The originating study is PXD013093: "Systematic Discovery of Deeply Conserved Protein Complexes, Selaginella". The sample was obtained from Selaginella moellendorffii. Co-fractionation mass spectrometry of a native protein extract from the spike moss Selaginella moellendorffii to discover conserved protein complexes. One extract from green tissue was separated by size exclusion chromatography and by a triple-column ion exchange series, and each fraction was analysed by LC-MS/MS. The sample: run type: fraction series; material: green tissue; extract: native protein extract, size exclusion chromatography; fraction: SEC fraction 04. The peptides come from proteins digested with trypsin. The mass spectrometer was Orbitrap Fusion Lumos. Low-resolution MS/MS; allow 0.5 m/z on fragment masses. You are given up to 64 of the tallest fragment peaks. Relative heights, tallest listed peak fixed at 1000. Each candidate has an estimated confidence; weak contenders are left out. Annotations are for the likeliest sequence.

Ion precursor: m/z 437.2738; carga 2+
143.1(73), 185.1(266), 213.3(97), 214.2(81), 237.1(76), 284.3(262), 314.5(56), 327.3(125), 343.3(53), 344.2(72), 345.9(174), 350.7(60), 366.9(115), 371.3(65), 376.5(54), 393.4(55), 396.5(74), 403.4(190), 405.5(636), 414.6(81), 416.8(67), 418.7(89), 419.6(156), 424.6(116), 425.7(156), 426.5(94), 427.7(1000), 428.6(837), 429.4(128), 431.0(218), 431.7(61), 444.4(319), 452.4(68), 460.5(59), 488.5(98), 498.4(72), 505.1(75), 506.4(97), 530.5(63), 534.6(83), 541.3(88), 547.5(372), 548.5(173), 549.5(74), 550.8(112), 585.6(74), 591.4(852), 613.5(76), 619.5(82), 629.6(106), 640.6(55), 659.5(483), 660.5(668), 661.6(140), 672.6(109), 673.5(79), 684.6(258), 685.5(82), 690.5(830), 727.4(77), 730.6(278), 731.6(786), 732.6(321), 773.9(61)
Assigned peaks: 731.6 y7, 660.5 y6, 547.5 y5, 732.6 y7 isotope, 548.5 y5 isotope, 661.6 y6 isotope, 327.3 b4, 727.4 b8, 143.1 b2, 530.5 y5-17, 460.5 y4, 640.6 b7
Proposed peptide: AAAISLLSK
Assignment confidence: 99%
Mods: none; Calculated mass: 872.5331 Da; Precursor error: -0.1 ppm; Bond coverage: 6 of 8; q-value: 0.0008; Observed mass: 872.533 Da; Order not shown by the fragments: none